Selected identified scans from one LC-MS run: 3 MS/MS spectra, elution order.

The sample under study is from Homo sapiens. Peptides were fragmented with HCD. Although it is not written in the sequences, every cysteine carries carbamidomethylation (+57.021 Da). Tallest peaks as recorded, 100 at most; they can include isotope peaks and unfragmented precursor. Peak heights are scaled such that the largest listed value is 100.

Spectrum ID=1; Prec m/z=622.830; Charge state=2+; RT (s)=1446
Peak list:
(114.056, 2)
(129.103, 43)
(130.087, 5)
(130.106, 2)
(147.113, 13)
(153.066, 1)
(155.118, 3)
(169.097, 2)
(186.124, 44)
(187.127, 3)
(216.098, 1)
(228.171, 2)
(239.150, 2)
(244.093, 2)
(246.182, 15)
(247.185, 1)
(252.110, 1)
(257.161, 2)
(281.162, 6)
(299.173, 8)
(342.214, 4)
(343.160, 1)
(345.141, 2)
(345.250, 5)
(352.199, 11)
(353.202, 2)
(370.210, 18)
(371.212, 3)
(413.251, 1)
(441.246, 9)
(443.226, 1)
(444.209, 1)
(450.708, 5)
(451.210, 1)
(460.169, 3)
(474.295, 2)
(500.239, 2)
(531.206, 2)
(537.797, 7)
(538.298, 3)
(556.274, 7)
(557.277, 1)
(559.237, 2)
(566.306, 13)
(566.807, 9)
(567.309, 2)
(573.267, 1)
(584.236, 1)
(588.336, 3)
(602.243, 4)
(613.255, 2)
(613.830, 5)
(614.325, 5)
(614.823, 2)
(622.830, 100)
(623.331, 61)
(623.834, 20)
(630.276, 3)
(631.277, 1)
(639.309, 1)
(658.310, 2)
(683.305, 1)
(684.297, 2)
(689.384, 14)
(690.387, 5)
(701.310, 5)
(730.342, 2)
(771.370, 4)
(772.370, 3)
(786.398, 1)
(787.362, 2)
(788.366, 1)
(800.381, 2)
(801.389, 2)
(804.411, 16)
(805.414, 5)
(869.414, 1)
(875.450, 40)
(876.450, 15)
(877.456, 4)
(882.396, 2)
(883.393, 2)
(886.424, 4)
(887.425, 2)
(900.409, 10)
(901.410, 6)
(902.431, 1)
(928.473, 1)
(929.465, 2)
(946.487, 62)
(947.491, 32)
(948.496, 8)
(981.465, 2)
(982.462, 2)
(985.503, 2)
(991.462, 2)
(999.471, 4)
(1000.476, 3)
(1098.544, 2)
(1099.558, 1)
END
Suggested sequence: [Carbamyl]-VRAADTNEVVK
Estimated confidence: fairly high, 90%
From protein: Inositol polyphosphate-5-phosphatase A (INPP5A, Q14642) | Stretches of unproven order: V1-R2
Ion assignments:
129.103,y1-18
130.087,y1-17
130.106,y1-18 iso1
147.113,y1
216.098,int. TN
228.171,y2-18
244.093,int. NE
246.182,y2
247.185,y2 iso1
343.160,int. NEV
345.141,int. TNE
345.250,y3
444.209,int. TNEV
450.708,b8^2
451.210,b8^2 iso1
460.169,int. DTNE
474.295,y4
500.239,b9^2
556.274,b5
557.277,b5 iso1
588.336,y5
613.830,prec-18^2
614.325,prec-17^2
614.823,prec-17^2 iso1
622.830,prec^2
623.331,prec^2 iso1
623.834,prec^2 iso2
639.309,b6-18
689.384,y6
690.387,y6 iso1
771.370,b7
772.370,b7 iso1
786.398,y7-18
804.411,y7
805.414,y7 iso1
875.450,y8
876.450,y8 iso1
877.456,y8 iso2
882.396,b8-18
883.393,b8-17
900.409,b8
901.410,b8 iso1
928.473,y9-18
929.465,y9-17
946.487,y9
947.491,y9 iso1
948.496,y9 iso2
981.465,b9-18
982.462,b9-17
999.471,b9
1000.476,b9 iso1
1098.544,b10

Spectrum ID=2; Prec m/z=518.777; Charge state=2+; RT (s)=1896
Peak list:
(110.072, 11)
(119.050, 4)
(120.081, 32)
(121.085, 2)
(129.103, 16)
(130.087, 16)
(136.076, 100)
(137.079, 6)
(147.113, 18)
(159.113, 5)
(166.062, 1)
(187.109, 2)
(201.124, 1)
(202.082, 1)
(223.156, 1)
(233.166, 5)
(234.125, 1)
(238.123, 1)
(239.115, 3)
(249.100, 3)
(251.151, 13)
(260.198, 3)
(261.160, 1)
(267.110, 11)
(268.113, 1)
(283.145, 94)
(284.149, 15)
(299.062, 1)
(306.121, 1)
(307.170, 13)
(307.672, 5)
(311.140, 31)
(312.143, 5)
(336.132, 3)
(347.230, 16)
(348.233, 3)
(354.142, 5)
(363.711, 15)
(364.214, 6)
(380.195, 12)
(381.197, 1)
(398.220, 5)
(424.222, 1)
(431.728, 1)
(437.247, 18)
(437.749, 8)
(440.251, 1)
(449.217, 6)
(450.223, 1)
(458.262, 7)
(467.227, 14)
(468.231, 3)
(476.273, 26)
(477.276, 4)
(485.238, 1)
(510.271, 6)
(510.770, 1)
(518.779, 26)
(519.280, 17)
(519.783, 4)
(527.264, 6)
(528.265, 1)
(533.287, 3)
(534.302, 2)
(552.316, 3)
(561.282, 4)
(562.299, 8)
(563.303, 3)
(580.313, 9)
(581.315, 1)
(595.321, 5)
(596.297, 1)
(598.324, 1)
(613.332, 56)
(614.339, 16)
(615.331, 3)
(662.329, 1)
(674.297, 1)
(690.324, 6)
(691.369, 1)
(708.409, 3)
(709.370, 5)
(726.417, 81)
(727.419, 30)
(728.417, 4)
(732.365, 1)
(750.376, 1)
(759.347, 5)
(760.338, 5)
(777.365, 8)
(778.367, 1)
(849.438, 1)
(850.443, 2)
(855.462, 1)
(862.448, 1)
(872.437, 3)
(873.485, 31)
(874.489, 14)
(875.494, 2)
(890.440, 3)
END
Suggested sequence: YFLHESLK
Estimated confidence: high, 99%
From protein: Inositol polyphosphate-5-phosphatase A (INPP5A, Q14642) | Stretches of unproven order: none
Ion assignments:
110.072,imm. H
120.081,imm. F
121.085,imm. F iso1
129.103,y1-18
130.087,y1-17
136.076,imm. Y
137.079,imm. Y iso1
147.113,y1
201.124,int. SL
223.156,int. LH-28
233.166,int. FL-28
239.115,int. HE-28
249.100,int. HE-18
251.151,int. LH
260.198,y2
261.160,int. FL
267.110,int. HE
268.113,int. HE iso1
283.145,a2
284.149,a2 iso1
307.170,y5^2
307.672,y5^2 iso1
311.140,b2
312.143,b2 iso1
336.132,int. HES-18
347.230,y3
348.233,y3 iso1
354.142,int. HES
363.711,y6^2
364.214,y6^2 iso1
380.195,int. LHE
381.197,int. LHE iso1
398.220,int. FLH
424.222,b3
437.247,y7^2
437.749,y7^2 iso1
458.262,y4-18
467.227,int. LHES
468.231,int. LHES iso1
476.273,y4
477.276,y4 iso1
518.779,prec^2
519.280,prec^2 iso1
519.783,prec^2 iso2
527.264,int. FLHE
528.265,int. FLHE iso1
533.287,a4
561.282,b4
595.321,y5-18
613.332,y5
614.339,y5 iso1
662.329,a5
690.324,b5
708.409,y6-18
726.417,y6
727.419,y6 iso1
728.417,y6 iso2
759.347,b6-18
777.365,b6
778.367,b6 iso1
862.448,a7
872.437,b7-18
873.485,y7
874.489,y7 iso1
875.494,y7 iso2
890.440,b7

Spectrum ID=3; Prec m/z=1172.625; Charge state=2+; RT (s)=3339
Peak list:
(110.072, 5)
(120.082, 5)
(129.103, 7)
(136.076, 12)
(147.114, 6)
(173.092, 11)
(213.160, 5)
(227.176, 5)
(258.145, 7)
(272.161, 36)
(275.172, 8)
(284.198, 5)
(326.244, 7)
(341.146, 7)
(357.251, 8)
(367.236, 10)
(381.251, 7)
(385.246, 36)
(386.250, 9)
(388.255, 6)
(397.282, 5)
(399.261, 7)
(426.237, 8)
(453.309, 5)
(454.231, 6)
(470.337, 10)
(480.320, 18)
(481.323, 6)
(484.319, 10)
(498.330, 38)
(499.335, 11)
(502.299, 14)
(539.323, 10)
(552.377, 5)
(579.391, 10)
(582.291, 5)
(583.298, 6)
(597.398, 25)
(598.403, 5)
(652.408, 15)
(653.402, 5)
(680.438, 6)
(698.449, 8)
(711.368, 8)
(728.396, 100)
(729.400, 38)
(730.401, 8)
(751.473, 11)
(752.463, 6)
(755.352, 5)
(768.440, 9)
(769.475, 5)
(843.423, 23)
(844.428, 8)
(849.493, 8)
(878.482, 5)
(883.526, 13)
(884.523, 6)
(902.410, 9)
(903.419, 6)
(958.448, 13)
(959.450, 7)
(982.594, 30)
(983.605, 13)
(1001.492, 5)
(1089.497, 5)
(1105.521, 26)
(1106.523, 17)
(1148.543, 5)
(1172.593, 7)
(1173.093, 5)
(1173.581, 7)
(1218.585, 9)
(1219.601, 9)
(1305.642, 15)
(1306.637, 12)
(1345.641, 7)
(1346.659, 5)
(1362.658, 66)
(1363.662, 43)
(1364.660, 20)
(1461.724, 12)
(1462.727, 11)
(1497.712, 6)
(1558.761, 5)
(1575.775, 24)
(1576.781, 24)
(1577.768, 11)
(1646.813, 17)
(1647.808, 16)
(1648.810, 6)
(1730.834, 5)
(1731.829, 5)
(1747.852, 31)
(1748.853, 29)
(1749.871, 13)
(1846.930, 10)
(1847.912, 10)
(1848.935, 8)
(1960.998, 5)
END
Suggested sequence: TAVLLVTANVGSLFDDPENLQK
Estimated confidence: high, 99%
From protein: Inositol polyphosphate-5-phosphatase A (INPP5A, Q14642) | Stretches of unproven order: T1-A2, S12-L13, P17-E18
Ion assignments:
120.082,imm. F
129.103,y1-18
147.114,y1
173.092,b2
213.160,int. VL
227.176,int. LL
258.145,y2-17
272.161,b3
275.172,y2
284.198,int. AVL
326.244,int. VLL
341.146,int. PEN
357.251,a4
367.236,b4-18
385.246,b4
386.250,b4 iso1
388.255,y3
397.282,int. AVLL
454.231,int. PENL
470.337,a5
480.320,b5-18
481.323,b5-18 iso1
498.330,b5
499.335,b5 iso1
502.299,y4
579.391,b6-18
582.291,int. PENLQ
597.398,b6
598.403,b6 iso1
680.438,b7-18
698.449,b7
711.368,y6-17
728.396,y6
729.400,y6 iso1
730.401,y6 iso2
751.473,b8-18
843.423,y7
844.428,y7 iso1
883.526,b9
884.523,b9 iso1
958.448,y8
959.450,y8 iso1
982.594,b10
983.605,b10 iso1
1105.521,y9
1106.523,y9 iso1
1305.642,y11
1306.637,y11 iso1
1345.641,y12-17
1362.658,y12
1363.662,y12 iso1
1364.660,y12 iso2
1461.724,y13
1462.727,y13 iso1
1575.775,y14
1576.781,y14 iso1
1646.813,y15
1647.808,y15 iso1
1648.810,y15 iso2
1730.834,y16-17
1731.829,y16-17 iso1
1747.852,y16
1748.853,y16 iso1
1749.871,y16 iso2
1846.930,y17